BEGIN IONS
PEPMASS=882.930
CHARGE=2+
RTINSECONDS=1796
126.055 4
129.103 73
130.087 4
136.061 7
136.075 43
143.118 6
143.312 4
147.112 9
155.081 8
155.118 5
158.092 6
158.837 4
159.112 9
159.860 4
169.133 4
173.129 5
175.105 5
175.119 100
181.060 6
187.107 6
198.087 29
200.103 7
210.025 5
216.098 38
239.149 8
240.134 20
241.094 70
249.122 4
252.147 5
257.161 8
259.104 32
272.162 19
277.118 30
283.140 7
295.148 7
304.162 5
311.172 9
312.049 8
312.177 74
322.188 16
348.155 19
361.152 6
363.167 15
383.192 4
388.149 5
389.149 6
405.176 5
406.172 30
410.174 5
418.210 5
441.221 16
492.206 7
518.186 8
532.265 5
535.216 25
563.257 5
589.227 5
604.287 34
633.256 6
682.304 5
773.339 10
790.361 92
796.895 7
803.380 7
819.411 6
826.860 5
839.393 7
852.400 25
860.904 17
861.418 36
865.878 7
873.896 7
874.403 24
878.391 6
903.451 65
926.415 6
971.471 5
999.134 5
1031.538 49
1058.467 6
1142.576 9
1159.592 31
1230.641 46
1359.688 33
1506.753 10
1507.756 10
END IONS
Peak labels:
* 136.075 = imm. Y
* 158.092 = y1-NH3
* 175.119 = y1
* 200.103 = int(AQ)
* 241.094 = b2-H2O
* 249.122 = int(FE-CO)
* 257.161 = int(QK)
* 259.104 = b2
* 277.118 = int(FE)
* 295.148 = y2-NH3
* 312.177 = y2
* 348.155 = int(FEA)
* 389.149 = b3-NH3
* 405.176 = int(QFE)
* 406.172 = b3
* 441.221 = y3
* 518.186 = b4-NH3
* 535.216 = b4
* 589.227 = b5-NH3
* 604.287 = y4
* 773.339 = y5-NH3
* 790.361 = y5
* 874.403 = prec-NH3(2+)
* 903.451 = y6
* 1031.538 = y7
* 1142.576 = y8-NH3
* 1159.592 = y8
* 1230.641 = y9
* 1359.688 = y10
* 1506.753 = y11
* 1507.756 = y11 iso1
Possible sequences:
- (carb)-SQFEAQKIWYEHR: confident, 99%
Mods: carbamylation on the N-terminus
Calculated mass: 1763.8380 Da
Explained intensity: 62%
Bond coverage: 11 of 12
Precursor neutral mass: 1763.845 Da
Order taken from the database: S1-Q2

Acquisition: This sample is of Homo sapiens origin. Conditions of this sample: material: lung tissue; clinical group: lung squamous cell carcinoma tumor; method: label-free LC-MS/MS, Q Exactive, basic reversed-phase fractionation; fraction: bRPLC fraction 06. Digestion: trypsin. Peptides were fragmented with HCD.